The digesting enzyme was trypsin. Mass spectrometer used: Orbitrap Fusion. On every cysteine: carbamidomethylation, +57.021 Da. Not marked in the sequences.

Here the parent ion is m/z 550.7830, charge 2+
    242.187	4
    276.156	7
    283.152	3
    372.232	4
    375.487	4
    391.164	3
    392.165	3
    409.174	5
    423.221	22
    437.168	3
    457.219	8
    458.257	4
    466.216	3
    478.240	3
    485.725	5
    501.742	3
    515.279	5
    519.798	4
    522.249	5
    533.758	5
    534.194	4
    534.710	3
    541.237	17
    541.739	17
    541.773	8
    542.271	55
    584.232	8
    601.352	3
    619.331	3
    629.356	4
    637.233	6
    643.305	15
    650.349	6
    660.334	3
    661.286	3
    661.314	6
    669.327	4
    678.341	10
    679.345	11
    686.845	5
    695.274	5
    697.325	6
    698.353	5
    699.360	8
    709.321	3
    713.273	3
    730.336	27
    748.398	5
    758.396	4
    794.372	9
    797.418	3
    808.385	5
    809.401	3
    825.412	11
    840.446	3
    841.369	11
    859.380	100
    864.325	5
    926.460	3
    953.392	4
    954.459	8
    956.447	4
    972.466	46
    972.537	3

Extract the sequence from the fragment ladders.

Since the precursor at m/z 550.7830 has charge 2+, its neutral mass is 1099.551 Da.

The y ions, taken from the C-terminus, build up from water plus a proton (19.018):
y2 276.156: +257.138 = maybe E + K, or R + T; order not shown
y3 423.221: +147.065 = F
y5 643.305: +220.084 = maybe G + Y; order not shown
y6 730.336: +87.031 = S
y7 859.380: +129.044 = E
y8 972.466: +113.086 = L/I
Last y ion to MH+: 128.09 = K

b-ion ladder, read starting at the N-terminus, from a single proton (1.007):
b2 242.187: +241.180 = maybe K + L/I; order not shown
b4 458.257: +216.070 = maybe D + T, or E + S; order not shown
b5 515.279: +57.022 = G
b6 678.341: +163.062 = Y
b7 825.412: +147.071 = F
b8 954.459: +129.047 = E
Subtracting water and the last b ion from MH+: 128.09 = K

The spectrum matches KIESGYFEK, whose calculated mass is 1099.555 Da. Telling L from I takes more than these masses.

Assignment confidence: 99%
Matched peaks: [(276.156, "y2"), (423.221, "y3"), (643.305, "y5"), (730.336, "y6"), (859.380, "y7"), (972.466, "y8"), (242.187, "b2"), (458.257, "b4"), (515.279, "b5"), (678.341, "b6"), (825.412, "b7"), (954.459, "b8"), (841.369, "y7-H2O"), (660.334, "b6-H2O"), (661.314, "b6-NH3"), (808.385, "b7-NH3"), (650.349, "a6"), (797.418, "a7"), (926.460, "a8"), (541.773, "precursor-H2O++"), (542.271, "precursor-NH3++"), (437.168, "int(ESGY)")]